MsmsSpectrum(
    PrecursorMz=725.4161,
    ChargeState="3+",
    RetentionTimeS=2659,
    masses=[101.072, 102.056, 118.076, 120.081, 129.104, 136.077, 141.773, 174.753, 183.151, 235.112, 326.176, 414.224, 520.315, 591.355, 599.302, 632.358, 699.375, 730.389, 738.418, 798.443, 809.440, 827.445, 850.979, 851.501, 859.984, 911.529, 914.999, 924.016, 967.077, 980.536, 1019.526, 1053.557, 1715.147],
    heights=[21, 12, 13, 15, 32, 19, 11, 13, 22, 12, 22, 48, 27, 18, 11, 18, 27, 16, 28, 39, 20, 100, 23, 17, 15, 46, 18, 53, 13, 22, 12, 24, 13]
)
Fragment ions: 120.08 imm. F; 129.10 y1-H2O; 136.08 imm. Y; 326.18 int(PID); 520.32 y4; 591.36 y5; 632.36 y11++; 699.38 b7; 738.42 y6; 798.44 b8; 851.50 y7; 911.53 b9; 924.02 b18-H2O++; 1053.56 y9
Peptide call: KADDVIGVIPIDSIFAPIYK - 90%
Mods: none | Chemical formula: C103H164N22O29 | Intensity explained: 48% | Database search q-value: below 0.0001 | Taxon: Acididesulfobacillus acetoxydans | Measured neutral mass: 2173.226 Da

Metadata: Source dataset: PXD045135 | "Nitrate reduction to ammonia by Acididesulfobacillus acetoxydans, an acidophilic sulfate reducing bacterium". This sample is of Acididesulfobacillus acetoxydans origin. Recorded for this sample: strain: DSM 29876; material: cells; medium: anoxic basal medium with glycerol and yeast extract; time: mid-exponential phase; treatment: nitrate as electron acceptor (20 mM nitrate). Enzyme: trypsin. MS instrument: Orbitrap Exploris 480 | fragmentation: HCD.